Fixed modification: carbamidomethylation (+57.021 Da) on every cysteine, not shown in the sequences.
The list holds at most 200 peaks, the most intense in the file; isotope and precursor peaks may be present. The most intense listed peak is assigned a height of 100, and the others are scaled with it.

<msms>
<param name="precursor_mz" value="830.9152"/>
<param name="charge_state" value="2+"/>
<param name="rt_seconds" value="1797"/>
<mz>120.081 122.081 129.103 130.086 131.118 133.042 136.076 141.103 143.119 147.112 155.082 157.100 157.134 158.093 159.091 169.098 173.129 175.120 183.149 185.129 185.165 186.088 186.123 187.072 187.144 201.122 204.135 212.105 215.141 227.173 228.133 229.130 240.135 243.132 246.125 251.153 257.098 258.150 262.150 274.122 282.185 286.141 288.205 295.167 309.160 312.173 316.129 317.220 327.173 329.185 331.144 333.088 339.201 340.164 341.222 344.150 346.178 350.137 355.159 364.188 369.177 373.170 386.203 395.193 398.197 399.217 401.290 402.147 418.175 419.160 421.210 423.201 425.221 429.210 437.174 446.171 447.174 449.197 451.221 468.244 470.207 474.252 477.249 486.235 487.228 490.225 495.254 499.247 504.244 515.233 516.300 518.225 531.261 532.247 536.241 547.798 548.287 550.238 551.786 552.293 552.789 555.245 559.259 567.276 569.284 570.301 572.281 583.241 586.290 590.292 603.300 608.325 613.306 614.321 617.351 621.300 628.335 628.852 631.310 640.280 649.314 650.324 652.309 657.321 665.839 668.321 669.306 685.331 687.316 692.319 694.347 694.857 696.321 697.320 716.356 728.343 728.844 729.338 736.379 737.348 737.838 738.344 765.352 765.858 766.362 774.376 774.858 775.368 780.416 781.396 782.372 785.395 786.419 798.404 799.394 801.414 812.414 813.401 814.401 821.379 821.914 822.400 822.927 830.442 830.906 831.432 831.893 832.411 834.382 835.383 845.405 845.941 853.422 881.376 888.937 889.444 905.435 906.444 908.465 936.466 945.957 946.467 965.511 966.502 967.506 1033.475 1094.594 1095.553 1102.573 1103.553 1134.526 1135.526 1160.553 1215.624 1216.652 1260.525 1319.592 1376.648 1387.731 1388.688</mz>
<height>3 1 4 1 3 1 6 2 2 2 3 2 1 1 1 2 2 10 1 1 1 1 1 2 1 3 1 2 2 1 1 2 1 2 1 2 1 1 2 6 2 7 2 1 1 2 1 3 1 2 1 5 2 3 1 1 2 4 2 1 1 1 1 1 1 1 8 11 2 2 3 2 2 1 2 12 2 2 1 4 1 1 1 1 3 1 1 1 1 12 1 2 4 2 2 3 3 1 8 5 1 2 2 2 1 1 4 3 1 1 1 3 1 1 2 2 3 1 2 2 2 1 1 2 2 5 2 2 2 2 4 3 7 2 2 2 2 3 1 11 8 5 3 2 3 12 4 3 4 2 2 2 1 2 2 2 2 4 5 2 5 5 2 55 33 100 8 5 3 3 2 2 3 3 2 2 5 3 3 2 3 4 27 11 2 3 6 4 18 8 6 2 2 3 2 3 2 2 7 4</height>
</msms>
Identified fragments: 830.906 precursor^2, 965.511 y8, 1102.573 y9, 774.376 y13^2, 446.171 b4, 175.120 y1, 551.786 y9^2, 401.290 y3, 286.141 int GDI, 696.321 b6, 274.122 b2, 136.076 immonium Y, 552.293 y9^2 isotope, 668.321 a6, 821.914 precursor-H2O^2, 333.088 int CGD, 822.400 precursor-NH3^2, 531.261 a5, 780.416 y6, 694.347 y12^2, 1260.525 b11, 608.325 y10^2, 1215.624 y10, 765.352 y13-H2O^2, 881.376 b8, 766.362 y13-H2O^2 2nd isotope, 697.320 b6 isotope, 288.205 y2, 423.201 int GDIH, 418.175 a4, 687.316 b12^2, 765.858 y13-H2O^2 isotope, 617.351 y5, 665.839 y11^2, 559.259 b5, 657.321 y11-NH3^2, 447.174 b4 isotope, 133.042 immonium C(cam), 246.125 a2, 158.093 y1-NH3, 331.144 b3, 474.252 y8-H2O^2
Proposed sequence: ICGDIHGQYTDLLR 99%
Mods: only the fixed ones | Elemental formula: C71H113N21O23S | Theoretical neutral mass: 1659.8039 Da | Precursor mass error: +7.2 ppm | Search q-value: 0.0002 | Protein match: Serine/threonine-protein phosphatase PP1-beta catalytic subunit (PPP1CB, P62140) | Stretches of unproven order: G7-Q8, T10-D11
Likely interfering peptide: GEPGGQTQAFDFYSR, 2+, precursor 830.38. Ions: 187.072 b2, 262.150 y2, 572.281 y4, 834.382 y6, 1033.475 y8, 1134.526 y9

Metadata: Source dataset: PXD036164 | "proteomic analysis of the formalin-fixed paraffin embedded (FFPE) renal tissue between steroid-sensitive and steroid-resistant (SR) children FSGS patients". The sample was sourced from Homo sapiens. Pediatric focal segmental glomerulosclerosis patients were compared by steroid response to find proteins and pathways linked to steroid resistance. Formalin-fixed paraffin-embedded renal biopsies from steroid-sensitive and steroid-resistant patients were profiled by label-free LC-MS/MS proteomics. Conditions of this sample: material: kidney biopsy, formalin-fixed paraffin-embedded; clinical group: focal segmental glomerulosclerosis (children). Proteins were digested with trypsin. These are HCD spectra acquired on Q Exactive HF.